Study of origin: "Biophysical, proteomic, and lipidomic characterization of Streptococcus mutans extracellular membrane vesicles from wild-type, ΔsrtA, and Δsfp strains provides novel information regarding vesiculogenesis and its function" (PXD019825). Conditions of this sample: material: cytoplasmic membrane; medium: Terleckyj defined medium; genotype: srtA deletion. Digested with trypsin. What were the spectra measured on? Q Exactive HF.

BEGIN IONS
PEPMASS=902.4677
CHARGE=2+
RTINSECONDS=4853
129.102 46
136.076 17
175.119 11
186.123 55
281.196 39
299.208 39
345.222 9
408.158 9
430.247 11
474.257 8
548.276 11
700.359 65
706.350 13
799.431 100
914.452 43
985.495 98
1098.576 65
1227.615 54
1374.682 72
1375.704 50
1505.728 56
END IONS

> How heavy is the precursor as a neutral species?
1802.921 Da. Working: subtract the proton mass 1.00728 from the m/z, then multiply by 2.

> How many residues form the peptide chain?
Length: 16 residues.

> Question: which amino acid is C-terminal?
Arginine, written R.

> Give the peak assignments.
y7 = 799.431, y9 = 985.495, y12 = 1374.682, y10 = 1098.576, y6 = 700.359, y13 = 1505.728, b2 = 186.123, y11 = 1227.615, y8 = 914.452, b3 = 299.208, b3-H2O = 281.196, b6 = 706.350, y1 = 175.119, b4 = 430.247, int. MFE = 408.158, y3 = 345.222

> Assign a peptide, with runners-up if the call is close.
GKIMFEIADVPEEVAR, probability 0.99

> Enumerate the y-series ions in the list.
y1, y3, y6, y7, y8, y9, y10, y11, y12 and y13.